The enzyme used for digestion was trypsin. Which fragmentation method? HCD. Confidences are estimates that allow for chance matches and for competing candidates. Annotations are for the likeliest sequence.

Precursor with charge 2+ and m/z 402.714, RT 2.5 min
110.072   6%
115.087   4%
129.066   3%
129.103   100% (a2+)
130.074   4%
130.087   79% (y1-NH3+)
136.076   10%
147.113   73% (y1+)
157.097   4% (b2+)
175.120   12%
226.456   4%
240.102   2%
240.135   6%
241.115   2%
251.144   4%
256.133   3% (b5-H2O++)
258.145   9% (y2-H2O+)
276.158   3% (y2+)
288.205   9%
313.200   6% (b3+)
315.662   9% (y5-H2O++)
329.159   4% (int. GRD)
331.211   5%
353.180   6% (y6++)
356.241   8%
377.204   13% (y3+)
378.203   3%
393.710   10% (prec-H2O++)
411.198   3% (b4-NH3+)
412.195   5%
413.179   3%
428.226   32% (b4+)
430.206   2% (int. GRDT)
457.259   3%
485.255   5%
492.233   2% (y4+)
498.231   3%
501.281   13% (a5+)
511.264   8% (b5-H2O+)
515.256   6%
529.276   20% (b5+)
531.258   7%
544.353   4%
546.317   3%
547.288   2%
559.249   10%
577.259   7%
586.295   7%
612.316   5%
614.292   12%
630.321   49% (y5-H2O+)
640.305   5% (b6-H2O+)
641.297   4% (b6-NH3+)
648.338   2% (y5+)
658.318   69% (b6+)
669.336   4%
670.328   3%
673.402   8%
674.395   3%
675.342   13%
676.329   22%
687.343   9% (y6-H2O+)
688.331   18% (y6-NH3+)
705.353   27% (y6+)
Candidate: VGRDTEK
Probability correct: 0.99
Calculated monoisotopic mass: 803.4137 Da; Share of listed intensity explained: 73%; Bonds covered: 6 of 6; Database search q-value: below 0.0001; Observed mass: 803.413 Da